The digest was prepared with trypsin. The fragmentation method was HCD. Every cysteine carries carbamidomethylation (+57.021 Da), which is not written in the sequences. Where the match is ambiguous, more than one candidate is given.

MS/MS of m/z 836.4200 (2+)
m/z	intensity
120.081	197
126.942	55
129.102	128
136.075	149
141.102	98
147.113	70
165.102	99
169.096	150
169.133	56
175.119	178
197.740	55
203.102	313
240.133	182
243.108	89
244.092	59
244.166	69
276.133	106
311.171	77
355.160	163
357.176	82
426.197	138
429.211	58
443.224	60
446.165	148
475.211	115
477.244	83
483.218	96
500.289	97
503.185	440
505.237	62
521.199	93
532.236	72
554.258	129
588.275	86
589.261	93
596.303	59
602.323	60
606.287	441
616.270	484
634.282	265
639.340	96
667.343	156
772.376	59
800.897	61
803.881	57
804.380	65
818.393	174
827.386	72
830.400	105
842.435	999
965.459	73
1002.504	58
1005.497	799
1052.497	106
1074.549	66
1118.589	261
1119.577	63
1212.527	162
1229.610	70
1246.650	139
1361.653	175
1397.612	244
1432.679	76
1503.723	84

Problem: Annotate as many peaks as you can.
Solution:
136.075	imm Y
141.102	a2
169.096	b2
175.119	y1
240.133	b3
244.092	internal DQ
311.171	b4
355.160	internal PAAD
357.176	internal DQI
426.197	b5
483.218	internal PAADQ
500.289	y4
554.258	b6
596.303	internal PAADQI
639.340	a7
667.343	b7
800.897	y15^2
830.400	b8
842.435	y8
1005.497	y9
1118.589	y10
1229.610	y11-NH3
1246.650	y11
1361.653	y12
1432.679	y13
1503.723	y14

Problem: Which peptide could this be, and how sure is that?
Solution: APAADQIYPSGTPVER
Probability: 0.99

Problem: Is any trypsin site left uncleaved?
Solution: Missed cleavages: none.

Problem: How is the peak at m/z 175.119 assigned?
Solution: Ion y1 is the peak at m/z 175.119: the last residue (R), charge 1+.

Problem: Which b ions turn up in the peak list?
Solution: b2, b3, b4, b5, b6, b7 and b8.

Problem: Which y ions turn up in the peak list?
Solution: y1, y4, y8, y9, y10, y11, y12, y13, y14 and y15.